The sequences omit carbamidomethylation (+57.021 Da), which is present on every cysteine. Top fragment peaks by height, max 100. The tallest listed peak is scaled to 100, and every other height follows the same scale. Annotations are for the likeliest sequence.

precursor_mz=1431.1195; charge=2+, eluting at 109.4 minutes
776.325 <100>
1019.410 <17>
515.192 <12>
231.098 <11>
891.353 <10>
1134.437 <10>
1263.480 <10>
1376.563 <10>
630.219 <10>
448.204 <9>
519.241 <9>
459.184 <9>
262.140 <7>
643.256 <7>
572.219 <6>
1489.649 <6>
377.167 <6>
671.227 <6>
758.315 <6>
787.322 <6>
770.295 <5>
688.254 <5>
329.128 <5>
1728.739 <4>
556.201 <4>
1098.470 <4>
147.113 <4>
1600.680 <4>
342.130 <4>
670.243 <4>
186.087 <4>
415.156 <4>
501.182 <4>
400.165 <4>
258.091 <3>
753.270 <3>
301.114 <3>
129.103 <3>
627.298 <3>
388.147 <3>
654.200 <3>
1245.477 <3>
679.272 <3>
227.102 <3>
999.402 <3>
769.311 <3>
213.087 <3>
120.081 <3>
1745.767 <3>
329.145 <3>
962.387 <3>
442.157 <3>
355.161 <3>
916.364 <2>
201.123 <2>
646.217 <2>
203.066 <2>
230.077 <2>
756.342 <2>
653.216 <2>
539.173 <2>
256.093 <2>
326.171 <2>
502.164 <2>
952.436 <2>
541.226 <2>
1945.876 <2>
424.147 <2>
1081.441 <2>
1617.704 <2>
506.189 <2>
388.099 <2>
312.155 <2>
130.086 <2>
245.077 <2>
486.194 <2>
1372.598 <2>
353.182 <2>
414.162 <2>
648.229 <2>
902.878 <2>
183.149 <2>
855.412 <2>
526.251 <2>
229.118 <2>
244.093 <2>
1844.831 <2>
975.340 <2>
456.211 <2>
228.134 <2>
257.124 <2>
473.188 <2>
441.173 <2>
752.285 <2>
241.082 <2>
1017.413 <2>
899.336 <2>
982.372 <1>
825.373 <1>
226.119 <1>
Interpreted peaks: y1 = 147.113; y2 = 262.140; y3 = 377.167; y4 = 448.204; y5 = 519.241; y6 = 679.272; y7 = 776.325; y8 = 891.353; y9 = 962.387; y10 = 1019.410; y11 = 1134.437; y12 = 1263.480; y13 = 1376.563; y14 = 1489.649; y15 = 1617.704; y16 = 1745.767; y17 = 1844.831; y18 = 1945.876; b2 = 203.066; b4 = 388.147; b5 = 459.184; b7 = 688.254; b8 = 787.322; b9 = 916.364; b10 = 1017.413; b13 = 1372.598; y1-H2O = 129.103; y1-NH3 = 130.086; y7-H2O = 758.315; y12-H2O = 1245.477; y15-NH3 = 1600.680; y16-NH3 = 1728.739; b3-H2O = 256.093; b5-H2O = 441.173; b5-NH3 = 442.157; b6-NH3 = 556.201; b7-H2O = 670.243; b7-NH3 = 671.227; b8-H2O = 769.311; b8-NH3 = 770.295; b9-NH3 = 899.336; b10-H2O = 999.402; b11-H2O = 1098.470; internal-AN = 186.087; internal-TV = 201.123; internal-DP = 213.087; internal-VQ = 228.134; internal-VE = 229.118; internal-ND = 230.077; internal-ET = 231.098; internal-DGA = 244.093; internal-ED = 245.077; internal-QQ = 257.124; internal-PC = 258.091; internal-AND = 301.114; internal-PCA = 329.128; internal-NDV = 329.145; internal-PCAA = 400.165; internal-NAND = 415.156; internal-PCAAD = 515.192; internal-PCAADD = 630.219
First choice: DSANANDVETVQQLLEDGADPCAADDK (almost certain)
Monoisotopic mass: 2860.2305 Da
Share of listed intensity explained: 80%
Protein match: Ankyrin repeat domain-containing protein 54 (ANKRD54, Q6NXT1)
Protein positions: 116-142
Protein's organism: Homo sapiens

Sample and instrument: This sample is of Homo sapiens origin. Conditions of this sample: material: T lymphocyte nuclei; extract: TiO2 phosphopeptide enrichment; silac mix: resting vs IL-2 stimulated 5 min. Digested with trypsin. Fragmentation = HCD.